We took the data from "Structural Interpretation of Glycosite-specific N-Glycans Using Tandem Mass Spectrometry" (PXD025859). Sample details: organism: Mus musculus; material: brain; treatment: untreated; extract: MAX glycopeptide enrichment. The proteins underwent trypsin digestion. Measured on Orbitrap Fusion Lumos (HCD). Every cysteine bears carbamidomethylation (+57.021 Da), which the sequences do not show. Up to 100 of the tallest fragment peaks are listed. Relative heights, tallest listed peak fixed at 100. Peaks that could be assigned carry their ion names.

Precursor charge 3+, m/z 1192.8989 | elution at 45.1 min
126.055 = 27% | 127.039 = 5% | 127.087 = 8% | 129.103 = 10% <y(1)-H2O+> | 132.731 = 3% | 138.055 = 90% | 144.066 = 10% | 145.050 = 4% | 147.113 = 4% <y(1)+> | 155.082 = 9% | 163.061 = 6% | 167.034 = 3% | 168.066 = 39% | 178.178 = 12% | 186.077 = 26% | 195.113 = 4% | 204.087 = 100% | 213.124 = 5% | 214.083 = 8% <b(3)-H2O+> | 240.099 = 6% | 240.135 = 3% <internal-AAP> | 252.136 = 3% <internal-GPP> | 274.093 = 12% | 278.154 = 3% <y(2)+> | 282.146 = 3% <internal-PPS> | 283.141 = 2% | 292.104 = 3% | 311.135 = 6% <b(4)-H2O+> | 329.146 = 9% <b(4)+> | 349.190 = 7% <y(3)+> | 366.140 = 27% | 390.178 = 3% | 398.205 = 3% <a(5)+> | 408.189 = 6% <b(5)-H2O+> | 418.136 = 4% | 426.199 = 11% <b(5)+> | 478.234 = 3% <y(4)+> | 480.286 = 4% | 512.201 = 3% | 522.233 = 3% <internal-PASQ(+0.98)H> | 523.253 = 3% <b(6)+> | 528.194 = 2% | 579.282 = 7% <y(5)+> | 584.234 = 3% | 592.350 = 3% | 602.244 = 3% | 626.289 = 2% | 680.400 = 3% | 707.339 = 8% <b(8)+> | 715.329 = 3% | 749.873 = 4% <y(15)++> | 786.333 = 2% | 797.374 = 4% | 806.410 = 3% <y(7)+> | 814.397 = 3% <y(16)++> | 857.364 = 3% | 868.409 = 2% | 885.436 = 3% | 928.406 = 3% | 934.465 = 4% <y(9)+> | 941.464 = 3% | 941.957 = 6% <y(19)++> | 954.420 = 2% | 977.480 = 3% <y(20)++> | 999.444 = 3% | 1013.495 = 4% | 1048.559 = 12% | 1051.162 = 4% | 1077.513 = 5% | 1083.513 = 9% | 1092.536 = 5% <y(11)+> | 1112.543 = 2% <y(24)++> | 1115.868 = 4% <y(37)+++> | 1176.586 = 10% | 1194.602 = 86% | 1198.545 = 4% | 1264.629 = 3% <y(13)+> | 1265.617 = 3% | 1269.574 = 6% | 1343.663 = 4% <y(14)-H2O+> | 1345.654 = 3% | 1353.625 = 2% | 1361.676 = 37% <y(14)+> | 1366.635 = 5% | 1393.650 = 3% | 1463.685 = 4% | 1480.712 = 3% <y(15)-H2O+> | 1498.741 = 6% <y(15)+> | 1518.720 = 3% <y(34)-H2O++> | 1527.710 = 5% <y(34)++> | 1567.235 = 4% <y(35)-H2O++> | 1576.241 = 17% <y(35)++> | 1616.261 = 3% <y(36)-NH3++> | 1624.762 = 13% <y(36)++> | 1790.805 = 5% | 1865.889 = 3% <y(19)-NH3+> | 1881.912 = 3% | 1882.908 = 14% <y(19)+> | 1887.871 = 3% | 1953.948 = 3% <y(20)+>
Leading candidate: SSGPPPPSGSSGSEAAAGAAAPASQ(+0.98)HPATGTGAVQTEAMK, fairly confident
Chemical formula: C147H234N44O58S | Monoisotopic mass: 3575.6434 Da | Mass error: +8.8 ppm | Intensity explained: 28% | Backbone bonds with an ion: 20 of 39 | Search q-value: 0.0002 | Observed mass: 3575.675 Da | Residues the ladder does not order: S1-G3, P7-S8, G9-A16, A17-A20, P22-S24, A28-T29, G30-T31, G32-A33, V34-Q35